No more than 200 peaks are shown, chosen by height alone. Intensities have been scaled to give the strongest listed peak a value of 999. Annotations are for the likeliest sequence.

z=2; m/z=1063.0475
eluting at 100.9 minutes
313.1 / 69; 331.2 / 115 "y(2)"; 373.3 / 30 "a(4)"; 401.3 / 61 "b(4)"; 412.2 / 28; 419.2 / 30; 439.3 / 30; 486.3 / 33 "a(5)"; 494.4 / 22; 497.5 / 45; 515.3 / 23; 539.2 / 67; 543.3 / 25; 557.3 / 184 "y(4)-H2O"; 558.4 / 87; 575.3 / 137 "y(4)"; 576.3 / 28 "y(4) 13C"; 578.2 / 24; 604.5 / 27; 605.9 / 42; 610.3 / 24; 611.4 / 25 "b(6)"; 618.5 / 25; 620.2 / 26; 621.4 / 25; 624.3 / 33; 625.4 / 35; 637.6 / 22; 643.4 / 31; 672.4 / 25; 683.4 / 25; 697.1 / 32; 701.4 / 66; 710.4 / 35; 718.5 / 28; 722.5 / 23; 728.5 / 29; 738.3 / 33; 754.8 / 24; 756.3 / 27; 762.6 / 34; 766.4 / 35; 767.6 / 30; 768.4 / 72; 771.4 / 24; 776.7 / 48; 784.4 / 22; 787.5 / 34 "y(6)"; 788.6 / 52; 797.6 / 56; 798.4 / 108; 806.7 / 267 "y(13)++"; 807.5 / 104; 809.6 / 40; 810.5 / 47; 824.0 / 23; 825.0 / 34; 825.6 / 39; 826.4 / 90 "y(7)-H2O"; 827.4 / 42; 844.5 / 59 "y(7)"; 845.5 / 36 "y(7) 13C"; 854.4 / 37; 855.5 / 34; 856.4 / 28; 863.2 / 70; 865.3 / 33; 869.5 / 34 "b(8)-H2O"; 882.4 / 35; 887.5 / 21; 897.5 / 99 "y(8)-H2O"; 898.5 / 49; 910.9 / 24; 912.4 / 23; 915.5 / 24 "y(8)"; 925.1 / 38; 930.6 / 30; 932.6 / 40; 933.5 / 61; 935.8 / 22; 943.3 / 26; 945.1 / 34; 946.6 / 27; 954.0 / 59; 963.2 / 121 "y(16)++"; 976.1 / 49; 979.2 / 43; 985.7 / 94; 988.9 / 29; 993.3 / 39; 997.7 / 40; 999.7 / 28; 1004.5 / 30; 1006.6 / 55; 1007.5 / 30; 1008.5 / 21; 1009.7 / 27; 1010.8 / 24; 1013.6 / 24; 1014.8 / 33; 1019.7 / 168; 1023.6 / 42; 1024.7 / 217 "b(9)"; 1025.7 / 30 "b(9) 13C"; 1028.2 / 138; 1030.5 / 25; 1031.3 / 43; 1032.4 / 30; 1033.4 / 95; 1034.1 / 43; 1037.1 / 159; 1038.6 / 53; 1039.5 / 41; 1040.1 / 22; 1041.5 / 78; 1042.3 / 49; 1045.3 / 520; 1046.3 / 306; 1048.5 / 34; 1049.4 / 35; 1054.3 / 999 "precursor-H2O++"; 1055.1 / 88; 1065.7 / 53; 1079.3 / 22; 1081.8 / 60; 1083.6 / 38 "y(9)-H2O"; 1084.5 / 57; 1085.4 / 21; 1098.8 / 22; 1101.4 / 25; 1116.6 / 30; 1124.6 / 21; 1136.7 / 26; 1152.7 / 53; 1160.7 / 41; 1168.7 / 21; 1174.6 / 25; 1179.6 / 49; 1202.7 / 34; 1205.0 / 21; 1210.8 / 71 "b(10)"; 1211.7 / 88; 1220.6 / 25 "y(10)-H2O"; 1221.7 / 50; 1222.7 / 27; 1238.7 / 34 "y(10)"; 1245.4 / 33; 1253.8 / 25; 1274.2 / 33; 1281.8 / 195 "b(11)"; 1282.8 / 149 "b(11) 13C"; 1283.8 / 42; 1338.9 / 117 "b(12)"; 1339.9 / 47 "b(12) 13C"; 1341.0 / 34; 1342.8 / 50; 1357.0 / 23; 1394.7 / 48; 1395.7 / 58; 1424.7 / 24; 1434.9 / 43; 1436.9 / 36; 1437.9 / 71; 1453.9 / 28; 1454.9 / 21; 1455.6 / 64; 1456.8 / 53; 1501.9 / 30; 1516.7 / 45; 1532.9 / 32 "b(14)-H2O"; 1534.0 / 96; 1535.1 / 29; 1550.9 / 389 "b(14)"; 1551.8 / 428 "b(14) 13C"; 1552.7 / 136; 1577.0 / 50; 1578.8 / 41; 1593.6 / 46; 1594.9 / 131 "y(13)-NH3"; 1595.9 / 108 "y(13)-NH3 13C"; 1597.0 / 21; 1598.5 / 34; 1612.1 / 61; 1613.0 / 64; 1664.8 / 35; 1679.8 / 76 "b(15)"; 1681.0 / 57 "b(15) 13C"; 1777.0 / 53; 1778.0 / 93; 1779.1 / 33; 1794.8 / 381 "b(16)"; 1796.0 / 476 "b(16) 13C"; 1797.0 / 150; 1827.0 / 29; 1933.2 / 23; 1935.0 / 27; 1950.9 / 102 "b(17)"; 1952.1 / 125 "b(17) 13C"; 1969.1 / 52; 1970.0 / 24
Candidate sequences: {"LSSLLPLYHWAGPDEDRR": "99%"}
Bonds covered: 13 of 17
Neutral mass: 2124.080 Da

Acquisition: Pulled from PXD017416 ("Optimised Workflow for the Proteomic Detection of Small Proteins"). Material from Bacillus subtilis subsp. subtilis str. 168 was analysed. Proteins were digested with trypsin. The peptide ions were fragmented by CID. MS2 resolution: low (0.5 m/z tolerance).